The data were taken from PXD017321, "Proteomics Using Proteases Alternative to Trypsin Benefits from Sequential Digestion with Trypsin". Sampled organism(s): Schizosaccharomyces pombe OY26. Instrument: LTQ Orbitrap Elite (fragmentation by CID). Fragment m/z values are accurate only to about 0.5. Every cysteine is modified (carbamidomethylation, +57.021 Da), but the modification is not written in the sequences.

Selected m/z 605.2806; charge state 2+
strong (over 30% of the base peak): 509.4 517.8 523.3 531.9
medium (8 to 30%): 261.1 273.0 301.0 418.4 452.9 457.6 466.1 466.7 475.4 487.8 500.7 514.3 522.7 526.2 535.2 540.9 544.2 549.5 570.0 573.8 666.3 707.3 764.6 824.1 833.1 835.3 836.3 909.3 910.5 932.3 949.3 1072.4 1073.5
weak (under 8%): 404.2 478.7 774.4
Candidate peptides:
1) HYKDYGANLE, probability 99%
Theoretical neutral mass: 1208.5462 Da
Precursor mass error: +0.4 ppm
Intensity explained: 35%
Source protein: Eukaryotic peptide chain release factor subunit 1 (sup45, P79063)
Species: Schizosaccharomyces pombe
Precursor neutral mass: 1208.547 Da
Stretches of unproven order: K3-D4, G6-A7
Fragment matches: 261.1 y2 | 273.0 a2 | 301.0 b2 | 418.4 b7++ | 526.2 b4-H2O | 531.9 b9++ | 544.2 b4 | 666.3 y6 | 707.3 b5 | 835.3 b7 | 836.3 b7 13C | 909.3 y8 | 910.5 y8 13C | 932.3 b8-NH3 | 949.3 b8 | 1072.4 y9 | 1073.5 y9 13C